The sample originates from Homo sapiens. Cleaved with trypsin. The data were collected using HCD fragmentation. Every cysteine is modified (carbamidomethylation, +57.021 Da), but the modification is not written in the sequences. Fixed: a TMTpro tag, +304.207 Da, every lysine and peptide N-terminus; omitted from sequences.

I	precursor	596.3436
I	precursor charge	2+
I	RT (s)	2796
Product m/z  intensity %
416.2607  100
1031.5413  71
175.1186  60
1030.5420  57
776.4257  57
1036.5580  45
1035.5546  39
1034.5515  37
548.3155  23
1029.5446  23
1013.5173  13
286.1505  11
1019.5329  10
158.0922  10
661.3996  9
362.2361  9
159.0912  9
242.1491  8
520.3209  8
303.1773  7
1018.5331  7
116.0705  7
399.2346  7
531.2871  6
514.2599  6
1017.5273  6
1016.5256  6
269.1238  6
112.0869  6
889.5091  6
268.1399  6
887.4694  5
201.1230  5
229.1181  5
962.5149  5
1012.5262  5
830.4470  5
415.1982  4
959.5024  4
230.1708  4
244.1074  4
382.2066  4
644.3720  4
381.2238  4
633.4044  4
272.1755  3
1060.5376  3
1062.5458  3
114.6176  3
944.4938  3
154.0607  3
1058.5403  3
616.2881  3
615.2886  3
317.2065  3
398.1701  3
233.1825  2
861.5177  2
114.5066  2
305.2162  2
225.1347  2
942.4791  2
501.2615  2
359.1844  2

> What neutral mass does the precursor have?
It comes to 1190.673 Da, via (m/z − 1.00728) × 2.

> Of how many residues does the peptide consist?
7 residues long.

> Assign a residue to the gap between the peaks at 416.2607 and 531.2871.
Peak-to-peak difference 115.0264; matches aspartate (D), residue mass 115.0269.

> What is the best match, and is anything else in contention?
1) GWIDLQR (secure, 99%)

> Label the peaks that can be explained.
{"y1": 175.1186, "y2": 303.1773, "y3": 416.2607, "y4": 531.2871, "y5": 644.3720, "y6": 830.4470, "b1": 362.2361, "b2": 548.3155, "b3": 661.3996, "b4": 776.4257, "b5": 889.5091, "y1-NH3": 158.0922, "y2-NH3": 286.1505, "y3-NH3": 399.2346, "y4-NH3": 514.2599, "a2": 520.3209, "a3": 633.4044, "a5": 861.5177, "internal ID-CO": 201.1230, "internal ID": 229.1181, "internal LQ": 242.1491, "internal WID": 415.1982, "imm R-NH3": 112.0869, "imm W": 159.0912, "tag ion": 305.2162}